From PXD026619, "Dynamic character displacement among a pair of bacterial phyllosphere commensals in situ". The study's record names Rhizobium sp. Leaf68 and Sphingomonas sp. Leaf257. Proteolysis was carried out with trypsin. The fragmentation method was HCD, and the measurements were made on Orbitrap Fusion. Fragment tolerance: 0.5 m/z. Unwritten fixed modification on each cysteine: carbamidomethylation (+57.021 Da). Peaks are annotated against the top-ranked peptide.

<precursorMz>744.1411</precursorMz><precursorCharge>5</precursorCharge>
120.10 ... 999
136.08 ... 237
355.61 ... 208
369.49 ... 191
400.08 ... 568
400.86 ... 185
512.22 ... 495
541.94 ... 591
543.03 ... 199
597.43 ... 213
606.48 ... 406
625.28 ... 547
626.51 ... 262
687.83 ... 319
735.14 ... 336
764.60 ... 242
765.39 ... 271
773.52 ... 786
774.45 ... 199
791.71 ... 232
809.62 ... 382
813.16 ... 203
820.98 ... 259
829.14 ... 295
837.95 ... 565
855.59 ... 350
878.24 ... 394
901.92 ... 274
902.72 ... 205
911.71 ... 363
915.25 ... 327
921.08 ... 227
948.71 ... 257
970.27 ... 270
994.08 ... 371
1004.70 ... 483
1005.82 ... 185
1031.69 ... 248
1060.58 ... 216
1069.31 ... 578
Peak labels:
ion	m/z
y8++	541.94
y9++	606.48
y10++	687.83
y12++	773.52
y13++	837.95
y14++	911.71
y15++	1004.70
y19+++	820.98
y21+++	878.24
y22+++	921.08
y23+++	970.27
y24+++	994.08
y25+++	1031.69
b4	512.22
b5	625.28
b7	809.62
b15++	855.59
b16++	948.71
y16++ or y26+++	1069.31
Imm-F	120.10
Imm-Y	136.08
Call: LCTHILAFEGDSHVEWFEGNYESYEEDKRR
Probability: 99%
Could also be: -
Mods: only the fixed ones; Theoretical neutral mass: 3715.6638 Da; Precursor error: +1.4 ppm; Intensity explained: 65%; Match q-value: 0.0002; Source protein: Energy-dependent translational throttle protein EttA (ettA, A0A147J373); Position in protein: 511-540; Neutral mass: 3715.669 Da; Residues whose order the peaks leave open: L1-H4, G10-D11, S12-E15, G19-N20, S23-R30